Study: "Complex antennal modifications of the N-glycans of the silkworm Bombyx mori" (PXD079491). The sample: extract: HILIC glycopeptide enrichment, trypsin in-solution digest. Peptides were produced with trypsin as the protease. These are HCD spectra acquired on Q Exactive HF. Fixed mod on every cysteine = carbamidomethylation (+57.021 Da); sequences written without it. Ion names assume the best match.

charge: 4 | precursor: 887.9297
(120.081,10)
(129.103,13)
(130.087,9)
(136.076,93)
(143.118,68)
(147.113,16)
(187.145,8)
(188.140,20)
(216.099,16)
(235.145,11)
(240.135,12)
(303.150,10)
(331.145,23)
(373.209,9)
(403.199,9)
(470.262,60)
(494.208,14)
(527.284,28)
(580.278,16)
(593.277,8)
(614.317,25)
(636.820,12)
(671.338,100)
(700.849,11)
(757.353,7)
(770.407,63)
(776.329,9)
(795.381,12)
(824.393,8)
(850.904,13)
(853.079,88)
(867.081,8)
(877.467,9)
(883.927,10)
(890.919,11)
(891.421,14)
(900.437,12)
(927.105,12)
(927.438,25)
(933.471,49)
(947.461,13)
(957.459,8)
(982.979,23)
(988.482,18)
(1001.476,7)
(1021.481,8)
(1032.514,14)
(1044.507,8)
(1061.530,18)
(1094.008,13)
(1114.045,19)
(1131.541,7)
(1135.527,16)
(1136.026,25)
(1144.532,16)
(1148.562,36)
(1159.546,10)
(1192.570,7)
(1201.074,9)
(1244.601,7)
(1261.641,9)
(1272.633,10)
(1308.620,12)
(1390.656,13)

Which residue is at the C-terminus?
K, that is, lysine.

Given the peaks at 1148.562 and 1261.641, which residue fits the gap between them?
The gap comes to 113.079. The residue that fits is leucine or isoleucine (L/I), residue mass 113.084.

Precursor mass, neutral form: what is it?
3547.690 Da, from (m/z − 1.00728) × 4.

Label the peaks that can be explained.
y1 147.113 | y3 373.209 | y4 470.262 | y5 527.284 | y6 614.317 | y7 671.338 | y8 770.407 | y9 933.471 | y10 1061.530 | y11 1148.562 | y12 1261.641 | b5 776.329 | b7 988.482 | b9 1159.546 | b9^2 580.278 | b10 1272.633 | b10^2 636.820 | b11^2 700.849 | b14^2 850.904 | b15^2 900.437 | b16^2 957.459 | b19^2 1094.008 | b20^2 1144.532 | b21^2 1201.074 | b22^2 1244.601 | b23^2 1308.620 | b24^3 927.105 | y1-18 129.103 | y1-17 130.087 | y10-17 1044.507 | y11-17 1131.541 | b20-18^2 1135.527 | b20-17^2 1136.026 | b21-17^2 1192.570 | int(SQ) 216.099 | imm(Y) 136.076 | b24^3 M+1 927.438

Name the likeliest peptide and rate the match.
- EWHHWLVGNIQGNEVNSGETLSQYVGSGPPEK (prob. 0.99)